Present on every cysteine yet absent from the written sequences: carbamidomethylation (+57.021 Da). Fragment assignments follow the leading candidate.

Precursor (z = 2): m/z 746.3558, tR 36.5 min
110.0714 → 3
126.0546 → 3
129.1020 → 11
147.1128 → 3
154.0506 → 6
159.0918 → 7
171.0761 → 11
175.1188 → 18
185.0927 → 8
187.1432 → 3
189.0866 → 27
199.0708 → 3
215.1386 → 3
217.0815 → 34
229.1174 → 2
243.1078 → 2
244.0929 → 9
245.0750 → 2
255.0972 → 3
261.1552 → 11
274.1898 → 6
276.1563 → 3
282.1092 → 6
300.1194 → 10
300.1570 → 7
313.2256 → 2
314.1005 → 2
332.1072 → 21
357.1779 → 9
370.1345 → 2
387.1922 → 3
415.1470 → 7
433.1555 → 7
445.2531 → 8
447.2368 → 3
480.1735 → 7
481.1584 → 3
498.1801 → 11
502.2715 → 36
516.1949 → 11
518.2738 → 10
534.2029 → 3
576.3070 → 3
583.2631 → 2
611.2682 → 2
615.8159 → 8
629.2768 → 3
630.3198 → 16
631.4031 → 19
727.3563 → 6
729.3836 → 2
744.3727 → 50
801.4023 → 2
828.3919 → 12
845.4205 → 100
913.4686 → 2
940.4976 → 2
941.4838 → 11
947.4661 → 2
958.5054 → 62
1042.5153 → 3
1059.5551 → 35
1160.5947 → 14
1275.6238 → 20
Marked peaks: 175.1188 [y1 +R], 274.1898 [y2 +V], 445.2531 [y4 +GN], 502.2715 [y5 +G], 744.3727 [y7 +NQ], 845.4205 [y8 +T], 958.5054 [y9 +L], 1059.5551 [y10 +T], 1160.5947 [y11 +T], 1275.6238 [y12 +D], 217.0815 [b2 +SE], 332.1072 [b3 +D], 433.1555 [b4 +T], 534.2029 [b5 +T], 828.3919 [y8-NH3], 940.4976 [y9-H2O], 941.4838 [y9-NH3], 1042.5153 [y10-NH3], 199.0708 [b2-H2O], 314.1005 [b3-H2O], 415.1470 [b4-H2O], 516.1949 [b5-H2O], 629.2768 [b6-H2O], 189.0866 [a2], 187.1432 [internal TL-CO], 215.1386 [internal TL], 243.1078 [internal NQ], 245.0750 [internal ED]
Putative peptide: SEDTTLTNQGGNVR [0.99]
Calculated monoisotopic mass: 1490.6961 Da; Explained intensity: 70%; Bond coverage: 10 of 13

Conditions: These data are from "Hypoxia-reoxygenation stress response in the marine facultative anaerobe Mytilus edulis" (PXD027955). Biological source: Mytilus edulis. Experimental condition: material: digestive gland mitochondria; extract: phosphoprotein enrichment; treatment: hypoxia-reoxygenation (10 min anoxia, 15 min reoxygenation). Proteins were digested with trypsin. Note that the instrument was Q Exactive.